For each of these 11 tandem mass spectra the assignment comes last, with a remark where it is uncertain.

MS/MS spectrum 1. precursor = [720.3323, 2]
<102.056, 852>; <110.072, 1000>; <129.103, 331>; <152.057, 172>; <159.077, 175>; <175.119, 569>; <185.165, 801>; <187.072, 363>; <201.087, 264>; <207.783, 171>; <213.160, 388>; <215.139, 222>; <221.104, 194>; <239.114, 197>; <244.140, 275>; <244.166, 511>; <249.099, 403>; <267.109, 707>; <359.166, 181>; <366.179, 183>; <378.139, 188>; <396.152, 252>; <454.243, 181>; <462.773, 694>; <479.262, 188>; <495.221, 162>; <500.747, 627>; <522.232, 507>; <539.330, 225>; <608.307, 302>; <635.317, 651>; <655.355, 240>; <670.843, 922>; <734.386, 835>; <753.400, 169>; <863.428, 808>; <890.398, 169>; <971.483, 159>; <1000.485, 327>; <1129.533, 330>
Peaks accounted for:
* 102.056 = immonium E
* 110.072 = immonium H
* 175.119 = y1
* 185.165 = a2
* 213.160 = b2
* 239.114 = internal-EH-CO
* 244.140 = y2-H3PO4
* 249.099 = internal-EH-H2O
* 267.109 = internal-EH
* 359.166 = y3-H3PO4
* 366.179 = internal-VEH
* 378.139 = internal-EHE-H2O
* 396.152 = internal-EHE
* 479.262 = b4
* 495.221 = internal-VEHE
* 500.747 = y8-H3PO4 2+
* 522.232 = y4-H3PO4
* 608.307 = b5
* 635.317 = y5-H3PO4
* 734.386 = y6-H3PO4
* 863.428 = y7-H3PO4
* 1000.485 = y8-H3PO4
* 1129.533 = y9-H3PO4
Best match: IVEHEVIYDS[+79.9663]R (confidence 0.99)

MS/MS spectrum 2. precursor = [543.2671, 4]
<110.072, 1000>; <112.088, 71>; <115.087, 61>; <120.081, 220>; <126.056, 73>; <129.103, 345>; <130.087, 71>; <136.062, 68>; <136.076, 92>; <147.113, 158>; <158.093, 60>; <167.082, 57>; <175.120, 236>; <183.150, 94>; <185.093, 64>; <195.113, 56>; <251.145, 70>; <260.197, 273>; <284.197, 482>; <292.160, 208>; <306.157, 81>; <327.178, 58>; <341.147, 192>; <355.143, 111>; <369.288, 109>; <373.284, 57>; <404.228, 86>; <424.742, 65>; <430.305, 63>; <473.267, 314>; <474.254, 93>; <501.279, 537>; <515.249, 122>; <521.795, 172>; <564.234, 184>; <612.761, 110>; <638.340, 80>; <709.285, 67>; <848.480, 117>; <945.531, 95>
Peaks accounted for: none
Best match: not identified

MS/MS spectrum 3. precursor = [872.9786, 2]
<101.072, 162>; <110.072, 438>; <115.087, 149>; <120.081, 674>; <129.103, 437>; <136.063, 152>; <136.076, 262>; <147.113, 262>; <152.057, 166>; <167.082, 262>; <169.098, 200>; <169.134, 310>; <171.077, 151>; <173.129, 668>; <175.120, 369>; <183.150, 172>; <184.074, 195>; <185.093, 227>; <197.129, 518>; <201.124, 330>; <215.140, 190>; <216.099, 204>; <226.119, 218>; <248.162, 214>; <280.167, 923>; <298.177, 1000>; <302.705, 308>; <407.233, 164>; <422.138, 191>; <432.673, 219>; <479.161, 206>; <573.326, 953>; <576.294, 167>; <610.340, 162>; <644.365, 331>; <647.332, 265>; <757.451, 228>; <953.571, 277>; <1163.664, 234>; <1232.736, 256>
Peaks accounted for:
* 129.103 = y1-H2O
* 147.113 = y1
* 197.129 = b2-H2O
* 215.140 = b2
* 248.162 = y2
* 298.177 = b3-H2O
* 573.326 = y5
* 644.365 = y6
* 757.451 = y7
* 953.571 = y9
* 1232.736 = y12-H3PO4
Best match: LTTVPS[+79.9663]LPVLAPLDTK (confidence 0.55); alternatively LTT[+79.9663]VPSLPVLAPLDTK (confidence 0.35)

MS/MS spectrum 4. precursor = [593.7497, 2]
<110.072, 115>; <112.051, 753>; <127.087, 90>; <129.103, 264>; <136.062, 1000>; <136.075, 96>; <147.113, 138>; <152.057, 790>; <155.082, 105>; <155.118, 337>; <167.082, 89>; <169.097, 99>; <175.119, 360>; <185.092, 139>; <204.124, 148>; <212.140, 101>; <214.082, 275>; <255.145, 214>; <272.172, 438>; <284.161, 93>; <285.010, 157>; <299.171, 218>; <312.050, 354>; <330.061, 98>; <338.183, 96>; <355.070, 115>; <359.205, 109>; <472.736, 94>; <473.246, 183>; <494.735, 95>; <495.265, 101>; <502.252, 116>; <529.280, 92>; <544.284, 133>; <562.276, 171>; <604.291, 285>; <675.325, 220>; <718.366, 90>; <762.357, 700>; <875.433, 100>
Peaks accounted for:
* 175.119 = y1
* 214.082 = b3-H3PO4
* 255.145 = y2-NH3
* 272.172 = y2
* 359.205 = y3
* 472.736 = y9-H3PO4 2+
* 473.246 = y4
* 604.291 = y5
* 675.325 = y6
* 762.357 = y7
* 875.433 = y8
Best match: SGS[+79.9663]ISAMNSPR (confidence 0.90); alternatively S[+79.9663]GSISAMNSPR (confidence 0.10)

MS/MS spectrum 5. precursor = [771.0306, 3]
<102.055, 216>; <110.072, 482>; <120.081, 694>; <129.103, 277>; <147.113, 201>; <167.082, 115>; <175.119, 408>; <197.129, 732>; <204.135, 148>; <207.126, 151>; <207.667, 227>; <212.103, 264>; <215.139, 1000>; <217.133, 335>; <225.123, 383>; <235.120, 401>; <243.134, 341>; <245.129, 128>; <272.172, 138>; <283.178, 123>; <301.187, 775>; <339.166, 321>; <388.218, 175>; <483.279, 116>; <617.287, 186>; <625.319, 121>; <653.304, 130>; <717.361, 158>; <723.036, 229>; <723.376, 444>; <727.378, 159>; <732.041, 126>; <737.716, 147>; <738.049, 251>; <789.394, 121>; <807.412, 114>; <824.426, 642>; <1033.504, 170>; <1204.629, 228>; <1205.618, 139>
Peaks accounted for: none
Best match: no confident match

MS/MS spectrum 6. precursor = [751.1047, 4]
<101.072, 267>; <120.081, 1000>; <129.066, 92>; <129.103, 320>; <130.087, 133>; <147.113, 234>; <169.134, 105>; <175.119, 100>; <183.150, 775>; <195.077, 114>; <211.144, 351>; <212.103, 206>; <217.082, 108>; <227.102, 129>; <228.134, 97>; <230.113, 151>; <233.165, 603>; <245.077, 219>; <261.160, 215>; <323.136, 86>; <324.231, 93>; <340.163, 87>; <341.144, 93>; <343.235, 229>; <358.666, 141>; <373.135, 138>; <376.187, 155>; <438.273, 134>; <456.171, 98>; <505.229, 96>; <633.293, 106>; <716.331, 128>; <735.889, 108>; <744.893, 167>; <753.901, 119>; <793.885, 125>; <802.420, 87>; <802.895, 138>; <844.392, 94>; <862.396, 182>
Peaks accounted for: none
Best match: unknown

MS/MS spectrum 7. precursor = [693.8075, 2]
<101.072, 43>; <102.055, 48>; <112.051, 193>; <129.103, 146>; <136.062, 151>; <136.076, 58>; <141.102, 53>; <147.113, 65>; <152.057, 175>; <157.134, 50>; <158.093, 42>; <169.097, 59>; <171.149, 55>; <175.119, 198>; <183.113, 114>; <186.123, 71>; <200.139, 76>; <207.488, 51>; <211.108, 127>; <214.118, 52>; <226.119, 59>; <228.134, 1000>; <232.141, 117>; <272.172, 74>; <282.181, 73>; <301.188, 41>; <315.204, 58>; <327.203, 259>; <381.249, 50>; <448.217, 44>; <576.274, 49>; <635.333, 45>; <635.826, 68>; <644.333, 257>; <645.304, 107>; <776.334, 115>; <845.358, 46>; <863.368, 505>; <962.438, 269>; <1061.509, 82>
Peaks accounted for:
* 101.072 = immonium Q
* 102.055 = immonium E
* 158.093 = y1-NH3
* 175.119 = y1
* 186.123 = internal-NV-CO
* 200.139 = a2
* 211.108 = b2-NH3
* 214.118 = internal-NV
* 228.134 = b2
* 232.141 = y2
* 327.203 = b3
* 448.217 = y4
* 576.274 = y5
* 776.334 = y7-H3PO4
* 863.368 = y8-H3PO4
* 962.438 = y9-H3PO4
* 1061.509 = y10-H3PO4
Best match: LNVVSMS[+79.9663]QSEGR (confidence 0.95)

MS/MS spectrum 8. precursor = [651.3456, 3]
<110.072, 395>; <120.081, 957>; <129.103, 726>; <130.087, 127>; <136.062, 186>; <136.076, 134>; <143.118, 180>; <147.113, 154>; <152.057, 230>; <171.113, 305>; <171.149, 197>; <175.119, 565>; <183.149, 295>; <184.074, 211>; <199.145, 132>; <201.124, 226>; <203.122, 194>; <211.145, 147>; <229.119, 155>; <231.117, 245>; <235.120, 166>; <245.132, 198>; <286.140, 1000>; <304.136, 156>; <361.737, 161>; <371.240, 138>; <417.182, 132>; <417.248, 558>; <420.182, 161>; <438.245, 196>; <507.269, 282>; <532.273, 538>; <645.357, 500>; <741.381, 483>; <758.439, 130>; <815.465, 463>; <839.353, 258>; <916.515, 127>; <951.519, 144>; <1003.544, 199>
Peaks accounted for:
* 175.119 = y1
* 211.145 = b2-NH3
* 417.248 = y3
* 532.273 = y4
* 645.357 = y5
* 758.439 = y6
* 815.465 = y7
* 916.515 = y8
* 1003.544 = y9
Best match: KVS[+79.9663]RPSLTSTGLIDIER (confidence 0.40); alternatively KVSRPS[+79.9663]LTSTGLIDIER (confidence 0.35); alternatively KVSRPSLT[+79.9663]STGLIDIER (confidence 0.20)

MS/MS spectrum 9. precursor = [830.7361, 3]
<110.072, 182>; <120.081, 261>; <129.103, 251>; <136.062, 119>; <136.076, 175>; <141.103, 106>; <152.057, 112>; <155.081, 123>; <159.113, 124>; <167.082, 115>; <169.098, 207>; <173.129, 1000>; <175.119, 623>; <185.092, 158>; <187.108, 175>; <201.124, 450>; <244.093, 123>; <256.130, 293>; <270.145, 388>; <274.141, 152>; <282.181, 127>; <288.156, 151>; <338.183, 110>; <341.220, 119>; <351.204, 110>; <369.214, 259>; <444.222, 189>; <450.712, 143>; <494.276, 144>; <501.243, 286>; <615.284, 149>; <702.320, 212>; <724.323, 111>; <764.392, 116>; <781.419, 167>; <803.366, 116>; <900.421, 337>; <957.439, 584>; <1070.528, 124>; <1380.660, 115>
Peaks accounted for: none
Best match: unidentified

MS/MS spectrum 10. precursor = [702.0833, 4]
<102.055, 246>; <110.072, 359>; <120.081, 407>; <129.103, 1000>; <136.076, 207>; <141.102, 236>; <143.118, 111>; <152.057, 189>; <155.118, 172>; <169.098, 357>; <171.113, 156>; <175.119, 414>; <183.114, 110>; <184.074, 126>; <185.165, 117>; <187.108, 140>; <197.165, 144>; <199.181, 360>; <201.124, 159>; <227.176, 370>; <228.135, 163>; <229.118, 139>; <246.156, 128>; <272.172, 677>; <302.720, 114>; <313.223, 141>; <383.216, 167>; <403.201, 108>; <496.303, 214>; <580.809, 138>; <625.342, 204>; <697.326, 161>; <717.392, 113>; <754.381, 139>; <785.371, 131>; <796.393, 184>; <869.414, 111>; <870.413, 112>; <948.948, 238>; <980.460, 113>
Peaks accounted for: none
Best match: none found

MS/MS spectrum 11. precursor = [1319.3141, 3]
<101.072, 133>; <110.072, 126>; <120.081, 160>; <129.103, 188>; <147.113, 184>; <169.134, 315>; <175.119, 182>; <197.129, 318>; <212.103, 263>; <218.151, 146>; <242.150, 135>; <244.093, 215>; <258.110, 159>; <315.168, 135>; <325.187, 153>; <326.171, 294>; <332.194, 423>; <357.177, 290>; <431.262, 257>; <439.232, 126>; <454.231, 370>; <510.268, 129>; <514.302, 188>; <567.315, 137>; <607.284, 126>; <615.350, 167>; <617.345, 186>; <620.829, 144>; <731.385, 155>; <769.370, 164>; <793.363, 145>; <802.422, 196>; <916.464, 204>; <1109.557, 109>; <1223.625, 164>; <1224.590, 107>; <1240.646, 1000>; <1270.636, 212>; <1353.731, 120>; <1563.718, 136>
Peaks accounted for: none
Best match: none found

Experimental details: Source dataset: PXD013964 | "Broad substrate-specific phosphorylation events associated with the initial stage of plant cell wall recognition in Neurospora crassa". The material is from Neurospora crassa. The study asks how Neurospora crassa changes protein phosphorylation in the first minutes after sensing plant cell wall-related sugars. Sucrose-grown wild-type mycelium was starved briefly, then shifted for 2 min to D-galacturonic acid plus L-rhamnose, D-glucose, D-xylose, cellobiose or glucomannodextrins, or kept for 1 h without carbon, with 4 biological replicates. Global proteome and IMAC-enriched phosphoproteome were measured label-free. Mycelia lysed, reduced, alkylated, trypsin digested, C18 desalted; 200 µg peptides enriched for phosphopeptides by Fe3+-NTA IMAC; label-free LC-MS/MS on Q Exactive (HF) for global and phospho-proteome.